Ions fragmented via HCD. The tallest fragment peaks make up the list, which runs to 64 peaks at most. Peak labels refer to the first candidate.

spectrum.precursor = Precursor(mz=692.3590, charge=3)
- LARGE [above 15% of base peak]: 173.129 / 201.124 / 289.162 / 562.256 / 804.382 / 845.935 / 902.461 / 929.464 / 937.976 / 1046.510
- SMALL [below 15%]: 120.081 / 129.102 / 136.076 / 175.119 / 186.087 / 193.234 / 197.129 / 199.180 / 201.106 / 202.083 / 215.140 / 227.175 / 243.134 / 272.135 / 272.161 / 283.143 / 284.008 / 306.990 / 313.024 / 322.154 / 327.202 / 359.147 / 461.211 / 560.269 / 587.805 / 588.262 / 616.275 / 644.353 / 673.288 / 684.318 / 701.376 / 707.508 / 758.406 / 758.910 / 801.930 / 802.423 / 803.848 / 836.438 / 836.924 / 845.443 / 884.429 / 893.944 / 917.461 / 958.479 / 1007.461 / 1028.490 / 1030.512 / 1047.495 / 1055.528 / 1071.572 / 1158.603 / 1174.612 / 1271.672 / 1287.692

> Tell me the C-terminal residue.
R (arginine).

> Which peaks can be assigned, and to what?
175.12 y1 +R | 289.16 y2 +N | 461.21 y4 +GD | 562.26 y5 +T | 804.38 y7 +LE | 917.46 y8 +L | 1046.51 y9 +E | 1174.61 y10 +K | 587.81 y10++ | 1287.69 y11 +L | 644.35 y11++ | 758.41 y13++ +DL | 801.93 y14++ +S | 845.44 y15++ +S | 902.46 y16++ +N | 937.98 y17++ +A | 201.12 b2 +SL | 272.16 b3 +A | 560.27 b6 +NSS | 1158.60 b11 | 1271.67 b12 +L | 836.44 b16++ | 893.94 b17++ +D | 272.14 y2-NH3 | 673.29 y6-H2O | 1028.49 y9-H2O | 836.92 y15-NH3++ | 929.46 y17-NH3++ | 884.43 b9-NH3 | 173.13 a2 | 186.09 int. AN | 199.18 int. LL-CO | 202.08 int. NS | 215.14 int. EL-CO | 227.18 int. LL | 243.13 int. EL | 758.91 y13++ isotope

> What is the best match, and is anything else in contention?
{"SLANSSDLLKELLETGDNR": 0.99}